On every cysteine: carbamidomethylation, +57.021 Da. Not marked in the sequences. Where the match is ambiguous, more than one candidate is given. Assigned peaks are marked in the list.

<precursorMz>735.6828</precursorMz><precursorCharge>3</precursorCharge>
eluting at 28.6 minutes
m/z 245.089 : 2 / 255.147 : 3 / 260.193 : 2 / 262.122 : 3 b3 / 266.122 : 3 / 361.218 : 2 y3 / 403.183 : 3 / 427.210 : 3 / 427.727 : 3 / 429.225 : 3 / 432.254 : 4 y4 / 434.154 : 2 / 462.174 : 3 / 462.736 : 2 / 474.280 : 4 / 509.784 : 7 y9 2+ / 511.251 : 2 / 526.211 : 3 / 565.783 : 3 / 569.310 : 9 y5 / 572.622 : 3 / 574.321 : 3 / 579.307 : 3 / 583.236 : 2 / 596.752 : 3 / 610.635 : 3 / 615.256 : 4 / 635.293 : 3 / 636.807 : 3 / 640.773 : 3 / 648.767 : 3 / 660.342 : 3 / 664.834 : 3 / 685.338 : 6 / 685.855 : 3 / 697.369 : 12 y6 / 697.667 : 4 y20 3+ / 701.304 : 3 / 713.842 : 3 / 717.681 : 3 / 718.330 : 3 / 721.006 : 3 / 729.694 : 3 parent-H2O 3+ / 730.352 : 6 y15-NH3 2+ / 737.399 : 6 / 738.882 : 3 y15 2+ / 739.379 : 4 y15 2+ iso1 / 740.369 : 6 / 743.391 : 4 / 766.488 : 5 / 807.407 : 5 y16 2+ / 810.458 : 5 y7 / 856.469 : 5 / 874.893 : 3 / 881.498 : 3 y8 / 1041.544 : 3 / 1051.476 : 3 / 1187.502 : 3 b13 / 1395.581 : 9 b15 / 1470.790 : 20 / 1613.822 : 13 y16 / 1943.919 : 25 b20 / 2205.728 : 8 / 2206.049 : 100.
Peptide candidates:
1) GGFN(+0.98)NTHGAAMAGHAIQHAVSR - 50%
2) GGFNN(+0.98)THGAAMAGHAIQHAVSR - 45%
The site of the modification is ambiguous.
Protein's organism: Caulobacter vibrioides
Neutral mass: 2204.027 Da

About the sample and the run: organism=Caulobacter vibrioides NA1000. Sample details: strain: NA1000; material: whole cells. The protease here was trypsin. Note that the instrument was timsTOF Pro.